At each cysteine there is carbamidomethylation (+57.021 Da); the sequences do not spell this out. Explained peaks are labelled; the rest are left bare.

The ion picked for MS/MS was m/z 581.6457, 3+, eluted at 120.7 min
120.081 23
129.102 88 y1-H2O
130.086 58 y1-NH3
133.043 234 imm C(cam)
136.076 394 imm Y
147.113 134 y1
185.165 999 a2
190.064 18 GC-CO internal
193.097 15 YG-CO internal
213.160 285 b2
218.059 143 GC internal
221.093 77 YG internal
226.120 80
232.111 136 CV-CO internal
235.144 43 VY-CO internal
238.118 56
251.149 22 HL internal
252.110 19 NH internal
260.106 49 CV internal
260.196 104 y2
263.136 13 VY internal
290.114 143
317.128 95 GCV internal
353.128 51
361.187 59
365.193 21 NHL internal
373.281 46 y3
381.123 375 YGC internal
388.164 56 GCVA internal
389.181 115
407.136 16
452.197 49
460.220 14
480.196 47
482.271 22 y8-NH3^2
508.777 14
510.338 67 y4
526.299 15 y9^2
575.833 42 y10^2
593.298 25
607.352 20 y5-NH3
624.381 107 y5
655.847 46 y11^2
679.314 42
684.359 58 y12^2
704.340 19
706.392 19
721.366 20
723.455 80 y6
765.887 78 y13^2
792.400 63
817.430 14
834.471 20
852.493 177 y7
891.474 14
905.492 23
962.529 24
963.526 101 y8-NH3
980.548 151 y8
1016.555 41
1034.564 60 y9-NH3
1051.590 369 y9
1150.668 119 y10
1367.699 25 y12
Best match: LVYGCVAQEVNHLLK
Probability correct: 0.99
Theoretical neutral mass: 1741.9185 Da | Bond coverage: 13 of 14 | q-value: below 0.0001 | Source protein: Receptor-type tyrosine-protein phosphatase-like ida-1 (ida-1, G5EGJ5) | Protein positions: 748-762 | Protein's organism: Caenorhabditis elegans | Measured neutral mass: 1741.915 Da | Order taken from the database: L1-V2

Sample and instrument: The sample derives from Caenorhabditis elegans. Digestion was done with trypsin. Mass spectrometer Q Exactive HF, fragmentation HCD.